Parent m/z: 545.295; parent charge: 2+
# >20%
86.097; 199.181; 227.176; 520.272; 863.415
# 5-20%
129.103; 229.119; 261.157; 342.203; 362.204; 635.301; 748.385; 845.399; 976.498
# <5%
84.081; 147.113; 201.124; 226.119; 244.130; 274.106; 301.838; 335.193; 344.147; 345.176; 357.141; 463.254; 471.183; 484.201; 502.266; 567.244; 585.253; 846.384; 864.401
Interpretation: LIDLDGTTNK (prob. 99%)
Theoretical neutral mass: 1088.5714 Da; Share of listed intensity explained: 96%; Cleavages seen: 9 of 9; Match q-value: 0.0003; From protein: Enolase (SMACR_00379, A0A8S8ZQ61); Location: 94-103; Species: Sordaria macrospora; Peptide ends: one end was not made by the enzyme; Order not fixed by the main ion series: none
Fragment ions: 199.181 [a2], 86.097 [immonium L/I], 863.415 [y8], 520.272 [y5], 227.176 [b2], 342.203 [b3], 635.301 [y6], 748.385 [y7], 362.204 [y3], 976.498 [y9], 261.157 [y2], 845.399 [y8-H2O], 129.103 [y1-H2O], 229.119 [ID internal], 201.124 [ID-CO internal], 846.384 [y8-NH3], 147.113 [y1], 345.176 [y3-NH3], 463.254 [y4], 244.130 [y2-NH3], 274.106 [DGT internal], 502.266 [y5-H2O], 84.081 [immonium K-NH3], 344.147 [DLD internal]

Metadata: Taxon: Sordaria macrospora. Protein digestion was performed with trypsin.